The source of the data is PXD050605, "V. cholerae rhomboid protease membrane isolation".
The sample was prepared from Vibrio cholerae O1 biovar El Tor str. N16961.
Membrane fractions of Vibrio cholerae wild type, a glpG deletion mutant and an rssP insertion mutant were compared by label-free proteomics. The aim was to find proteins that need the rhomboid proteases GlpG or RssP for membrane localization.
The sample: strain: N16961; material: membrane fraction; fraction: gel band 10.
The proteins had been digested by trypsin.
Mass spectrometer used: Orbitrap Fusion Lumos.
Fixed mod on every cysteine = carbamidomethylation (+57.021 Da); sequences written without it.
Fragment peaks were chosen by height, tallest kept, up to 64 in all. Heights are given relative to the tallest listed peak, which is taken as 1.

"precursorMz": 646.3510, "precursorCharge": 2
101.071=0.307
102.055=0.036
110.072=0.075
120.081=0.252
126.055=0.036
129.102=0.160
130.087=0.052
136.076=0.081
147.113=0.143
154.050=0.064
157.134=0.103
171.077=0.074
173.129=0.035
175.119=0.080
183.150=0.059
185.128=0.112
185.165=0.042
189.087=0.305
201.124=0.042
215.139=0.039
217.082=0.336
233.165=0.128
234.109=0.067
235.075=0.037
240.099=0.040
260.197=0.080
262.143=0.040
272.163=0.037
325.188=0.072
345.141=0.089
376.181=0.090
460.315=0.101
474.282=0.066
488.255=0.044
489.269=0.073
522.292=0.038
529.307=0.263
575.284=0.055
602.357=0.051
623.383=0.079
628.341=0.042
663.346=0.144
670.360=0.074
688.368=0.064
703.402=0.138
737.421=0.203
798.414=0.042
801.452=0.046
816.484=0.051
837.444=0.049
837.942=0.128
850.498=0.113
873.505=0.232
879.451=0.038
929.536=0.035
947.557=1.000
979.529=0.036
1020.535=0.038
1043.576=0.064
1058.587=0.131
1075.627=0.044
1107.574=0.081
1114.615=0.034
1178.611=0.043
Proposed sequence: IASM[Oxidation]GLTLLNDK, probability 0.99
PTMs: oxidation on M4
Chemical formula: C55H98N14O19S
Calculated monoisotopic mass: 1290.6853 Da
Error: +1.6 ppm
Bond coverage: 11 of 11
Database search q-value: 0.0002
From protein: TRAP C4-dicarboxylate transport system permease DctM subunit domain-containing protein (VC_0429, Q9KUT6)
Ion assignments: 129.10 y1-H2O; 130.09 y1-NH3; 147.11 y1; 157.13 a2; 185.13 b2; 262.14 y2; 272.16 b3; 376.18 y3; 489.27 y4; 602.36 y5; 703.40 y6; 816.48 y7; 873.51 y8; 1020.54 y9; 1043.58 y10-CH4SO; 1107.57 y10; 1114.62 y11-CH4SO; 1178.61 y11
Looks chimeric with: SEQPINYSLLK, charge 2, m/z 646.35; its peaks: 217.08 b2; 260.20 y2; 345.14 b3; 460.32 y4; 737.42 y6; 947.56 y8